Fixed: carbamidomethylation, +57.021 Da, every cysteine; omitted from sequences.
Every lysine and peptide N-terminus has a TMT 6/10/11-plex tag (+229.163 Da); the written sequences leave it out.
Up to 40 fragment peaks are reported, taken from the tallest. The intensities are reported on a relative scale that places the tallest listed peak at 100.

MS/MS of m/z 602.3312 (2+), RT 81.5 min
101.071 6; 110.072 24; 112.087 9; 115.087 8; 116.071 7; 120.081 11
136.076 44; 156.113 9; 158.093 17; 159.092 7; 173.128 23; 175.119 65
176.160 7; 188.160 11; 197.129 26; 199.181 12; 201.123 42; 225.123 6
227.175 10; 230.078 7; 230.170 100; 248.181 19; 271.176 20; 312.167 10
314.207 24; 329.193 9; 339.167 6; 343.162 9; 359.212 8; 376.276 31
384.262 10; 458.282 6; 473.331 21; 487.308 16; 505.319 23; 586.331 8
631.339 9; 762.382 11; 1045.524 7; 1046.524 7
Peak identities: imm(R-17) at 112.087, y1-17 at 158.093, imm(W) at 159.092, y1 at 175.119, intact tag at 230.170, y3-17 at 312.167, y3 at 329.193, b4 at 631.339, b5 at 762.382
Peptide call: WSGAMIPGR
Confidence: 99%
Not ruled out: none found
Modifications: only the fixed ones
Elemental formula: C51[13C]4H87N14[15N]O13S
Calculated monoisotopic mass: 1202.6433 Da
Backbone bonds with an ion: 4 of 8
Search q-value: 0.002
From protein: Alpha-1-B glycoprotein (A1BG, A0A8I3MIF9)
Measured neutral mass: 1202.648 Da
Peptide ends: one end was not made by the enzyme
Order taken from the database: W1-A4, P7-G8

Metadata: The sample originates from Canis lupus familiaris. Peptides were generated by digestion with trypsin. Spectra were acquired on Q Exactive Plus.